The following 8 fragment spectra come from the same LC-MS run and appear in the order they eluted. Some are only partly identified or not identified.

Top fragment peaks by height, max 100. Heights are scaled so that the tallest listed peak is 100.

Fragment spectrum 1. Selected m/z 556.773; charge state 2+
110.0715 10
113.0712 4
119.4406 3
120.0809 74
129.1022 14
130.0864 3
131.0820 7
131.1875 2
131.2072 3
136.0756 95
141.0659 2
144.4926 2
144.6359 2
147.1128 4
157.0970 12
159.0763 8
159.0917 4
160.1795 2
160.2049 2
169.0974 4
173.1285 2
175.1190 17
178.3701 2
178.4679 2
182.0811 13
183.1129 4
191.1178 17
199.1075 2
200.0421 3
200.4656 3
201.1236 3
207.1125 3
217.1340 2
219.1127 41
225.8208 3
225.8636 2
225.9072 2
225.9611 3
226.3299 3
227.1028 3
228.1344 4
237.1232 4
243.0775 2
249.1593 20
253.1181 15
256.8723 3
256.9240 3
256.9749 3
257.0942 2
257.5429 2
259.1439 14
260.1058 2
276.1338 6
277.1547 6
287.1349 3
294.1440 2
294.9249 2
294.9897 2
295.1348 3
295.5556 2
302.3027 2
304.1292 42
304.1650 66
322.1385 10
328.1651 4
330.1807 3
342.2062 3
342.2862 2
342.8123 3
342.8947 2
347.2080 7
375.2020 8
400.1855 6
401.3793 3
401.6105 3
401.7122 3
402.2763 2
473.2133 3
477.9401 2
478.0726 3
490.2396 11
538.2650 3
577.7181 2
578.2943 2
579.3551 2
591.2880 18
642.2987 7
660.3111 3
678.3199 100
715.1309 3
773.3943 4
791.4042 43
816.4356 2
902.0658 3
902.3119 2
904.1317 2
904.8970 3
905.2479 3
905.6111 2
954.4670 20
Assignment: GTYLSTWER (confidence 0.99)
Mods: none | Bond coverage: 7 of 8 | Order not shown by the fragments: G1-T2
Annotation: y5 at 678.3199 | imm Y at 136.0756 | y2 at 304.1650 | y6 at 791.4042 | b3-H2O at 304.1292 | int(YL-CO) at 249.1593 | y7 at 954.4670 | y4 at 591.2880 | y1 at 175.1190 | y3 at 490.2396 | b3 at 322.1385 | b2 at 159.0763 | a2 at 131.0820 | int(YL) at 277.1547 | imm W at 159.0917 | int(LS-H2O) at 183.1129 | y6-H2O at 773.3943 | y2-NH3 at 287.1349 | y5-H2O at 660.3111 | y3-NH3 at 473.2133 | int(LS) at 201.1236 | int(LS-CO) at 173.1285 | b2-H2O at 141.0659 | a3 at 294.1440

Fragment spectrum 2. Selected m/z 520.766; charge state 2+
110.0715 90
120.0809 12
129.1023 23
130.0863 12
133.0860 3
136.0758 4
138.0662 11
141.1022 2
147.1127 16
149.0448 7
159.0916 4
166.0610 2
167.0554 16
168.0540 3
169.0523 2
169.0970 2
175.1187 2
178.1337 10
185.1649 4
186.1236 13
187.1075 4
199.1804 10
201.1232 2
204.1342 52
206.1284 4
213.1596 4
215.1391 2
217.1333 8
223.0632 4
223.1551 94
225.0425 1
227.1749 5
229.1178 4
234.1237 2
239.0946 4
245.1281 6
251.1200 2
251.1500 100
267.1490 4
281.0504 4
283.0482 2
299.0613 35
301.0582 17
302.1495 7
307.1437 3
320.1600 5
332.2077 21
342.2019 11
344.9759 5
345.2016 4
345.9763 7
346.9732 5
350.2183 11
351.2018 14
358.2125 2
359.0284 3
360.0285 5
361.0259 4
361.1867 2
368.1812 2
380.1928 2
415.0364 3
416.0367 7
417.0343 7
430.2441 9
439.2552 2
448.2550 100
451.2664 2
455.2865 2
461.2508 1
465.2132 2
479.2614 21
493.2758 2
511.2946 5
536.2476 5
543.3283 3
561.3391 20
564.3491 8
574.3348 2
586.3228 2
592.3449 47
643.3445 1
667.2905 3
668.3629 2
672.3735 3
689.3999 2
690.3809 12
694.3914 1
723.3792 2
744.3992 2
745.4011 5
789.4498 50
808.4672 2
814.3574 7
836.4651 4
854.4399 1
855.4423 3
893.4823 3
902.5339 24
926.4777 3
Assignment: LLFMASAC[Carbamidomethyl]K (confidence 0.90)
Mods: carbamidomethylation on C8 | Bond coverage: 6 of 8 | Order not shown by the fragments: S6-A7
Annotation: y1-H2O at 129.1023 | y1 at 147.1127 | imm F at 120.0809 | y1-NH3 at 130.0863 | a2 at 199.1804 | y7 at 814.3574 | b2 at 227.1749 | y5 at 536.2476 | y2 at 307.1437 | y6 at 667.2905 | y4 at 465.2132
Likely also present: HLVELPFGK/2 at m/z 520.30, with y2 at 204.1342 | b2 at 251.1500 | b3 at 350.2183 | y3 at 351.2018 | y4 at 448.2550 | b4 at 479.2614 | y5 at 561.3391 | b5 at 592.3449 | b6 at 689.3999 | y6 at 690.3809 | y7 at 789.4498 | b7 at 836.4651 | b8 at 893.4823 | y8 at 902.5339

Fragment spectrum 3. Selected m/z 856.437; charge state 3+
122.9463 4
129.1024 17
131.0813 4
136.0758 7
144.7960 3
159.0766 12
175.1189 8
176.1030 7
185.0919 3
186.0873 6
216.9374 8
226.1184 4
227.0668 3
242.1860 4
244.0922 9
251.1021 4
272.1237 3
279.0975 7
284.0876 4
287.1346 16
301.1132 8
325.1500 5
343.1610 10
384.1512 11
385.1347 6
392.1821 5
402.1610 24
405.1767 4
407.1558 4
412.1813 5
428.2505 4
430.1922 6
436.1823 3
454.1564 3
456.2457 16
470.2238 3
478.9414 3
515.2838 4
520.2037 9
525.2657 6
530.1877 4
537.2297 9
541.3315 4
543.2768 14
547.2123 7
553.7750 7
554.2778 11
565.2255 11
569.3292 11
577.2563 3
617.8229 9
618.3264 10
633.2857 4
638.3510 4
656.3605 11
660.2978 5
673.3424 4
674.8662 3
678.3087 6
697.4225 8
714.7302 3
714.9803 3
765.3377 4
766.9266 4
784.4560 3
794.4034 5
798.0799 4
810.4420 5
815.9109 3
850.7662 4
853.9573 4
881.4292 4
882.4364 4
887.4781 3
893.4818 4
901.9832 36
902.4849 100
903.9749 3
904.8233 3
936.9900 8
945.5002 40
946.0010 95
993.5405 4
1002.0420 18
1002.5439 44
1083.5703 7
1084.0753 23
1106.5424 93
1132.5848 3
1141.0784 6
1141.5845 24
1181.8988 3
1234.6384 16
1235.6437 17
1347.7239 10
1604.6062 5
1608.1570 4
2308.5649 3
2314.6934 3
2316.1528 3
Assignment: TGQDYLSPSSAILKPQSSSSASSIR (confidence 0.99)
Mods: none | Bond coverage: 12 of 24 | Order not shown by the fragments: T1-G2, P8-I12, P15-Q16, S18-I24
Annotation: y11 at 1106.5424 | y19++ at 945.5002 | y18++ at 901.9832 | b4 at 402.1610 | y20++ at 1002.0420 | y12 13C at 1235.6437 | b3 at 287.1346 | y12 at 1234.6384 | int(PSSAI) at 456.2457 | b2 at 159.0766 | int(PSSAIL) at 569.3292 | b4-H2O at 384.1512 | b5 at 565.2255 | int(PSSA) at 343.1610 | y13 at 1347.7239 | y12++ 13C at 618.3264 | a5 at 537.2297 | y12++ at 617.8229 | int(GQD) at 301.1132 | y19-NH3++ at 936.9900 | y1 at 175.1189 | imm Y at 136.0758 | y11++ at 553.7750 | b5-H2O at 547.2123 | y21++ at 1083.5703 | b6 at 678.3087 | b4-NH3 at 385.1347 | y22++ at 1141.0784 | b6-H2O at 660.2978 | y8 at 794.4034 | int(DYL) at 392.1821 | int(QDY) at 407.1558 | b7 at 765.3377 | a2 at 131.0813 | y9 at 881.4292 | precursor-NH3+++ at 850.7662 | int(SPS) at 272.1237

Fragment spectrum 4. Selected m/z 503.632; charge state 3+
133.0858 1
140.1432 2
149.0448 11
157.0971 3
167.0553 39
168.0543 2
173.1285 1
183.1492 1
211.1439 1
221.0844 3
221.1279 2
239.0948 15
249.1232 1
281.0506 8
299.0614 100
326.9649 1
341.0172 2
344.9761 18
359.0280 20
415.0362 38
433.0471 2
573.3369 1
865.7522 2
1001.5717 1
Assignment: SPPLLSVK[GG]DIAVR (confidence 0.60)
Annotation: a2 at 157.0971 | y5 at 573.3369 | y8 at 1001.5717

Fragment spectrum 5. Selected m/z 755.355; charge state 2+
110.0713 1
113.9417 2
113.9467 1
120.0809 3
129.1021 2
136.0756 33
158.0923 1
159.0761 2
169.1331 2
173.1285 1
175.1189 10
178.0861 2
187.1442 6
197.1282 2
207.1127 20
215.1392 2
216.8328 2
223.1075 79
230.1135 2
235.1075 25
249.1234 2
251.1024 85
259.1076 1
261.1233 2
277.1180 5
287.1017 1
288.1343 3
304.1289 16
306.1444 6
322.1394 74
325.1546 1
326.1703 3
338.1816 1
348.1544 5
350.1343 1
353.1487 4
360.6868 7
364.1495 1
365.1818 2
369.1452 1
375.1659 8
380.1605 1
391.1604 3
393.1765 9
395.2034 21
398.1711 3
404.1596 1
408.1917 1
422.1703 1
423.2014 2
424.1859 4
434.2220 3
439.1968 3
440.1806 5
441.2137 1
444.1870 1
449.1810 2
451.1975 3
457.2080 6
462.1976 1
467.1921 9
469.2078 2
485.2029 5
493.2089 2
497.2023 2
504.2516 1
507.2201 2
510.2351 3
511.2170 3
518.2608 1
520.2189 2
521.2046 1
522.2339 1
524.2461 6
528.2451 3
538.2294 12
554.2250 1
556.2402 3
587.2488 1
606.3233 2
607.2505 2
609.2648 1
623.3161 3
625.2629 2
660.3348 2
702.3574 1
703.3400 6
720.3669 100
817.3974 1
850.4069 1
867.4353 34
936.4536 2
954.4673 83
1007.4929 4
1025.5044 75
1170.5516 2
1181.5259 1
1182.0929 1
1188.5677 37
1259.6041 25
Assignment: SYAYASFPVEGYR (confidence 0.99)
Mods: none | Bond coverage: 11 of 12 | Order not shown by the fragments: S1-Y2
Annotation: y6 at 720.3669 | b2 at 251.1024 | y8 at 954.4673 | a2 at 223.1075 | y9 at 1025.5044 | b3 at 322.1394 | y10 at 1188.5677 | y7 at 867.4353 | imm Y at 136.0756 | int(YA) at 235.1075 | y11 at 1259.6041 | y3 at 395.2034 | int(YA-CO) at 207.1127 | b3-H2O at 304.1289 | b5-H2O at 538.2294 | y1 at 175.1189 | b4-H2O at 467.1921 | int(AYAS) at 393.1765 | y6++ at 360.6868 | y6-NH3 at 703.3400 | int(AYA) at 306.1444 | a4 at 457.2080 | y4 at 524.2461 | b4 at 485.2029 | y9-H2O at 1007.4929 | imm F at 120.0809 | b5 at 556.2402 | a5 at 528.2451 | y5 at 623.3161 | int(PVE) at 326.1703 | int(YAY) at 398.1711 | y7++ at 434.2220 | y8-H2O at 936.4536 | y10-H2O at 1170.5516 | b6-H2O at 625.2629 | y4-NH3 at 507.2201 | int(YAYA) at 469.2078 | int(AS) at 159.0761 | int(PV) at 197.1282 | int(PV-CO) at 169.1331 | y6-H2O at 702.3574 | y2 at 338.1816 | y7-NH3 at 850.4069 | int(EGY) at 350.1343 | y1-NH3 at 158.0923 | y9-H2O++ at 504.2516

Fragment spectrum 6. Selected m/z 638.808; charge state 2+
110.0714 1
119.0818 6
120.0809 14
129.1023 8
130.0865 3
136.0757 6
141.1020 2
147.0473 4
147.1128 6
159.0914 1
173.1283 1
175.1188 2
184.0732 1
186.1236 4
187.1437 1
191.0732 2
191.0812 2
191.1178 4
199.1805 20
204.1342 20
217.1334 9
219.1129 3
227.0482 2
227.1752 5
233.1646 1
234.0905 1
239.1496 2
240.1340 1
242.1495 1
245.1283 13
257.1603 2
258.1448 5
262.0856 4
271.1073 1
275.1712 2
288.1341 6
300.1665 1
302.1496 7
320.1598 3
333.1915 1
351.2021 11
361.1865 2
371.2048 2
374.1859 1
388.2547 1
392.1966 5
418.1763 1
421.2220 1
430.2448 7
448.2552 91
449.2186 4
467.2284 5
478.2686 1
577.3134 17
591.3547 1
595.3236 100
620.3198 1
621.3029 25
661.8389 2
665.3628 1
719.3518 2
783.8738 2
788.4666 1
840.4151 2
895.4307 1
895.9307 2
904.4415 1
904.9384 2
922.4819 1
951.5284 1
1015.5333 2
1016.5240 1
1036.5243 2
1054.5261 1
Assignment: TC[Carbamidomethyl]YNFIM[Oxidation]LAK (confidence 0.90)
Mods: carbamidomethylation on C2 and oxidation on M7 | Bond coverage: 4 of 9 | Order not shown by the fragments: T1-C2, Y3-F5, M7-A9
Annotation: imm F at 120.0809 | y1-H2O at 129.1023 | imm Y at 136.0757 | y1 at 147.1128 | b2 at 262.0856 | y1-NH3 at 130.0865 | y8 at 1015.5333 | y8-CH4SO at 951.5284 | a2 at 234.0905 | y5 at 591.3547 | y4 at 478.2686 | y7-CH4SO at 788.4666

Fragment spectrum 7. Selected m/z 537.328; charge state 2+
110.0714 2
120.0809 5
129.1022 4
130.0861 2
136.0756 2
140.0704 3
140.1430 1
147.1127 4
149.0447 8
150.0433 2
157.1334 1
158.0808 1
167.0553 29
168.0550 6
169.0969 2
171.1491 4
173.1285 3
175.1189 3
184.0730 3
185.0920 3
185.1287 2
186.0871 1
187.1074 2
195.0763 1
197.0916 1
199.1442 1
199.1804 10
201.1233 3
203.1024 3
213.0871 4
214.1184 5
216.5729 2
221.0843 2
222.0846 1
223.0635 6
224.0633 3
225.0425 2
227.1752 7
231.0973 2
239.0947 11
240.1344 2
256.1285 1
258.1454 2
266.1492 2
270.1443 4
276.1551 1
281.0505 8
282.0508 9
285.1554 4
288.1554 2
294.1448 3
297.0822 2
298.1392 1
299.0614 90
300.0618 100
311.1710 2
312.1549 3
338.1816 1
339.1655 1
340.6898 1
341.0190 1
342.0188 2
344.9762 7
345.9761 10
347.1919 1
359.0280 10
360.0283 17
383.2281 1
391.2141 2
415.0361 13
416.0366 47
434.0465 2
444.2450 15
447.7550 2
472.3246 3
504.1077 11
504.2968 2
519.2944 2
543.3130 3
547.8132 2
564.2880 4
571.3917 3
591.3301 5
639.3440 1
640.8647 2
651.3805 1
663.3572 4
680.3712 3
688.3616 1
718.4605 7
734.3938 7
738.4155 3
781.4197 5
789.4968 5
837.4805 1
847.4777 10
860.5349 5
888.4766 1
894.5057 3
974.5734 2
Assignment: VNAAFVILAR (confidence 0.90)
Mods: none | Bond coverage: 7 of 9 | Order not shown by the fragments: I7-A9
Annotation: y6 at 718.4605 | y8 at 860.5349 | imm F at 120.0809 | b2 at 214.1184 | y7 at 789.4968 | b3 at 285.1554 | y1 at 175.1189 | y5 at 571.3917 | y4 at 472.3246 | y9 at 974.5734 | b2-NH3 at 197.0916 | b4-NH3 at 339.1655 | b4-H2O at 338.1816

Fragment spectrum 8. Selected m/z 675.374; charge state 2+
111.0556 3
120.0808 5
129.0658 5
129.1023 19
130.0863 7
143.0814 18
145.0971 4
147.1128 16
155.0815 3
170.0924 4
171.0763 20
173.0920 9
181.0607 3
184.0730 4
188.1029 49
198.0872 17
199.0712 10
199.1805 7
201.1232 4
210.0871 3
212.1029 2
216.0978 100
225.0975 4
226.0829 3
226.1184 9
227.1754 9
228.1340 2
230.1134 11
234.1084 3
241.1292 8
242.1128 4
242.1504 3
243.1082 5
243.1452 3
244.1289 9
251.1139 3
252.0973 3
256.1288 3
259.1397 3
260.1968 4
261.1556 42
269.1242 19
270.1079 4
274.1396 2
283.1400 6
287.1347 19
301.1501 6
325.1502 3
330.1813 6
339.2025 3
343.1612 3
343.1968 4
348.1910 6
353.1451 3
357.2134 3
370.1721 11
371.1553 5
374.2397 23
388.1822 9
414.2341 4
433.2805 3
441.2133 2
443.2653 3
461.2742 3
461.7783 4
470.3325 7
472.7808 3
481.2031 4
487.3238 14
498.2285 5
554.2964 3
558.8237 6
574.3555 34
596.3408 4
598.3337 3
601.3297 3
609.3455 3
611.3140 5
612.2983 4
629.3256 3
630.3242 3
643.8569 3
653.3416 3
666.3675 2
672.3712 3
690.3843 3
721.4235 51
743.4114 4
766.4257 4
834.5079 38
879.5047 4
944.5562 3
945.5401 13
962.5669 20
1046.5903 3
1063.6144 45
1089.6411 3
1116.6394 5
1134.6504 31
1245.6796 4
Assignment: NTATQLFSLLNK (confidence 0.99)
Mods: none | Bond coverage: 10 of 11 | Order not shown by the fragments: N1-T2
Annotation: b2 at 216.0978 | y6 at 721.4235 | a2 at 188.1029 | y9 at 1063.6144 | y2 at 261.1556 | y7 at 834.5079 | y5 at 574.3555 | y10 at 1134.6504 | y3 at 374.2397 | y8 at 962.5669 | b3-H2O at 269.1242 | b3 at 287.1347 | y1-H2O at 129.1023 | b2-H2O at 198.0872 | y1 at 147.1128 | y4 at 487.3238 | y8-NH3 at 945.5401 | b4-H2O at 370.1721 | int(TQ) at 230.1134 | b2-NH3 at 199.0712 | int(TA) at 173.0920 | y2-NH3 at 244.1289 | int(LL) at 227.1754 | b4 at 388.1822 | int(LL-CO) at 199.1805 | y1-NH3 at 130.0863 | int(LFS-H2O) at 330.1813 | int(LFS) at 348.1910 | int(ATQ) at 301.1501 | int(ATQ-H2O) at 283.1400 | y10-H2O++ at 558.8237 | b6-H2O at 611.3140 | imm F at 120.0808 | b5-H2O at 498.2285 | b4-NH3 at 371.1553 | y10-H2O at 1116.6394 | int(SL) at 201.1232 | b3-NH3 at 270.1079 | int(ATQL) at 414.2341 | int(TQL) at 343.1968 | int(TA-CO) at 145.0971 | b6-NH3 at 612.2983 | y11-H2O++ at 609.3455 | y8-H2O++ at 472.7808 | b6 at 629.3256 | int(TA-H2O) at 155.0815 | y2-H2O at 243.1452 | a3 at 259.1397 | int(QL) at 242.1504 | int(LFSL) at 461.2742 | y3-NH3 at 357.2134 | y8-H2O at 944.5562 | a6 at 601.3297 | y9-NH3 at 1046.5903 | int(TAT-H2O) at 256.1288 | precursor-H2O++ at 666.3675 | int(LN) at 228.1340 | int(TAT) at 274.1396 | int(TQ-H2O) at 212.1029

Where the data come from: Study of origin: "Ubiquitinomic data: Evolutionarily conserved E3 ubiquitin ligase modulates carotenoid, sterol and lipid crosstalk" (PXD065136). The sample originates from Phaffia rhodozyma. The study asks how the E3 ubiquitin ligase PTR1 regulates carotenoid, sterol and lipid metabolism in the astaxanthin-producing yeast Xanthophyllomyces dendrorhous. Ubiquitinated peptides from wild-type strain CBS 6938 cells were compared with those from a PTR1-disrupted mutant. Sample details: strain: CBS 6938; genotype: wild type; material: cells; time: 12 h culture; extract: K-ε-GG ubiquitin remnant peptide enrichment. Digestion protease: trypsin. MS/MS on Q Exactive HF-X, fragmentation by HCD.